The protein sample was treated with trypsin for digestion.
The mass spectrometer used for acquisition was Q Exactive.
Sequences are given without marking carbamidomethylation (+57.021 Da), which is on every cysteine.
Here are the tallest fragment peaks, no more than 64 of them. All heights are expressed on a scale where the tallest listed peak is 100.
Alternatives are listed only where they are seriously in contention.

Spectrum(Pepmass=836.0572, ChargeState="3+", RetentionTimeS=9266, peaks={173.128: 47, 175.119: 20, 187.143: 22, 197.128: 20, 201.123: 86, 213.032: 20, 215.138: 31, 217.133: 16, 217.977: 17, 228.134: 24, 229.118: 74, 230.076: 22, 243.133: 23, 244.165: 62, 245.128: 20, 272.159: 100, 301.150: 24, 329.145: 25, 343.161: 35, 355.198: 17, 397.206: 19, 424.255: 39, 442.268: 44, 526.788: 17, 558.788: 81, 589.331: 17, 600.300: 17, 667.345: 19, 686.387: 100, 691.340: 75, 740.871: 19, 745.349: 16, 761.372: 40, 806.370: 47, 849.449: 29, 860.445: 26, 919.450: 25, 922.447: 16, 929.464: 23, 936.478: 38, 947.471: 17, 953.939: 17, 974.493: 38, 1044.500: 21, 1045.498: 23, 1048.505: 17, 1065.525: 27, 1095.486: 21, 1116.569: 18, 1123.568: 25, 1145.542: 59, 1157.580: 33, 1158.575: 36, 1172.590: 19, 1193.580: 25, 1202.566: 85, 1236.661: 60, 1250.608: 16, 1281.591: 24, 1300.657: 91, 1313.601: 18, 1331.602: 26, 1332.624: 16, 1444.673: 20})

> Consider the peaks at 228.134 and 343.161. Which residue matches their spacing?
The residue matching the gap of 115.027 is aspartate (D), residue mass 115.027.

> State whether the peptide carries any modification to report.
Yes, specifically oxidation on M10.

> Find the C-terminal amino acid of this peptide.
Lysine (K)

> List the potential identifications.
IGGDVTGPPM(+15.99)SNNGGAESYPFPTPK (very high)

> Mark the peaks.
228.134 [b3], 230.076 [internal GGD], 244.165 [y2], 329.145 [internal GGDV], 343.161 [b4], 355.198 [internal VTGP], 424.255 [y4-18], 442.268 [y4], 589.331 [y5], 600.300 [b7], 686.387 [y6], 849.449 [y7], 919.450 [y8-17], 936.478 [y8], 953.939 [y18^2], 1048.505 [y9-17], 1065.525 [y9], 1193.580 [y11], 1250.608 [y12], 1313.601 [b14]

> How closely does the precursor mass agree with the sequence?
Calculation gives m/z 836.0567, hence an error of +0.6 ppm.

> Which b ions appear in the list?
b3, b4, b7 and b14.

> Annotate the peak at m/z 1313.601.
The annotation at m/z 1313.601 is b14, which stands for the first 14 residues (IGGDVTGPPMSNNG), charge 1+.